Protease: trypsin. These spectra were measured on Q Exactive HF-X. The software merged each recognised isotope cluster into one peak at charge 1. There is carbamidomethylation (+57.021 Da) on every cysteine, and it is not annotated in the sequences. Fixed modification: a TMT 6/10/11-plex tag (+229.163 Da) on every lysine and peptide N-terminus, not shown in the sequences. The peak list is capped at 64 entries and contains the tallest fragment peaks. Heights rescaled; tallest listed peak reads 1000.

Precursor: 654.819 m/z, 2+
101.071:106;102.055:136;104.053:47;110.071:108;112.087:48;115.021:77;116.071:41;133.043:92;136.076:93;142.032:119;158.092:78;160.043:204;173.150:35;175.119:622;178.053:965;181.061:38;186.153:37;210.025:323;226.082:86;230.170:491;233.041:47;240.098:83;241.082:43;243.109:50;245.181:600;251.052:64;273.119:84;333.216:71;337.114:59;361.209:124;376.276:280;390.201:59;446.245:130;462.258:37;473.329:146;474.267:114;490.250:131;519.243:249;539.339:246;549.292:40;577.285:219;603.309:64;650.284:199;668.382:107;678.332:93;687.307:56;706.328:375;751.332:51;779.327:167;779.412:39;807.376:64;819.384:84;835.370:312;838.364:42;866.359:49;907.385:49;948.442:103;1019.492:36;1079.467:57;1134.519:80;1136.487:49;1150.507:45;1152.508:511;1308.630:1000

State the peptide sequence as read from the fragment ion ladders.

The neutral mass calculated from the precursor m/z 654.819 and charge 2+ is 1307.623 Da.

y ions: C-terminus first, starting mass water plus a proton (19.018):
y1 175.119: +156.101 = R
y(n) 474.267: +299.148 = a gap consistent with L/I + W
y(n) 603.309: +129.042 = E
y(n) 819.384: +216.075 = a gap consistent with D + T, or E + S
Delta (MH+ - last y): 489.25 = a gap consistent with E + M, after taking off the terminal +229.16

b series (read from the N-terminus; start 1.007, a proton):
b1 361.209: +360.202 = M with the terminal +229.16
b2 490.250: +129.041 = E
b3 577.285: +87.035 = S
b4 706.328: +129.043 = E
b5 835.370: +129.042 = E
b7 1019.492: +184.122 = a gap consistent with A + L/I
b8 1134.519: +115.027 = D
What is left from the last b ion to MH+ less water: 156.10 = R

These singly charged ions give only part of the sequence: MESEE[gap 184.122]DR.

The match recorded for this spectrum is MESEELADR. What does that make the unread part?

184.122 Da is LA, whose residues add up to 184.121.
Its calculated mass is 1307.623 Da, and the precursor gives 1307.623.

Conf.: 0.99
Fragment assignments: 175.119 = y1; 474.267 = y4; 603.309 = y5; 819.384 = y7; 361.209 = b1; 490.250 = b2; 577.285 = b3; 706.328 = b4; 835.370 = b5; 1019.492 = b7; 1134.519 = b8; 158.092 = y1-17; 273.119 = y2-17; 333.216 = a1; 462.258 = a2; 549.292 = a3; 678.332 = a4; 807.376 = a5; 1308.630 = p; 102.055 = Imm-E; 104.053 = Imm-M; 112.087 = Imm-R-17; 230.170 = intact tag